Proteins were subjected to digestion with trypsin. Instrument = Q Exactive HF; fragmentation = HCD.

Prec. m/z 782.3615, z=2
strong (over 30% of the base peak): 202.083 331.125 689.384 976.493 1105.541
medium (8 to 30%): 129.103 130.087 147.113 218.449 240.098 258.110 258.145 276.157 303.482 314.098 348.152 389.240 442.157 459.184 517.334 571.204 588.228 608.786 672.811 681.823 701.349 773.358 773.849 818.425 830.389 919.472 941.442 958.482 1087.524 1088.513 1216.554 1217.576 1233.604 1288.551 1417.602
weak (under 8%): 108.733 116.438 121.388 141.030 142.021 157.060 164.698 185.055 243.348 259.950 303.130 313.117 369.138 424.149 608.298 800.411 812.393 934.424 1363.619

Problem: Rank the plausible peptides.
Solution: SNEQEGTEGDKIEK 0.99

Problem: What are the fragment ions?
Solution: 147.113: y1 | 276.157: y2 | 389.240: y3 | 517.334: y4 | 689.384: y6 | 818.425: y7 | 919.472: y8 | 976.493: y9 | 1105.541: y10 | 1233.604: y11 | 681.823: y12^2 | 202.083: b2 | 331.125: b3 | 459.184: b4 | 588.228: b5 | 1417.602: b13 | 129.103: y1-H2O | 130.087: y1-NH3 | 258.145: y2-H2O | 800.411: y7-H2O | 958.482: y9-H2O | 1087.524: y10-H2O | 1088.513: y10-NH3 | 608.298: y11-H2O^2 | 608.786: y11-NH3^2 | 672.811: y12-H2O^2 | 185.055: b2-NH3 | 313.117: b3-H2O | 314.098: b3-NH3 | 442.157: b4-NH3 | 571.204: b5-NH3 | 303.130: a3 | 773.358: prec-H2O^2 | 773.849: prec-NH3^2 | 240.098: int EQ-H2O | 258.110: int EQ

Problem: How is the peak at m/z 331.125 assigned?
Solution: mz=331.125; ion=b3; description=the first 3 residues (SNE), charge 1+

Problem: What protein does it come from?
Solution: Failed axon connections (fax, Q95RI5), residues 382 to 395; the same sequence is also encoded elsewhere (other genes: 1).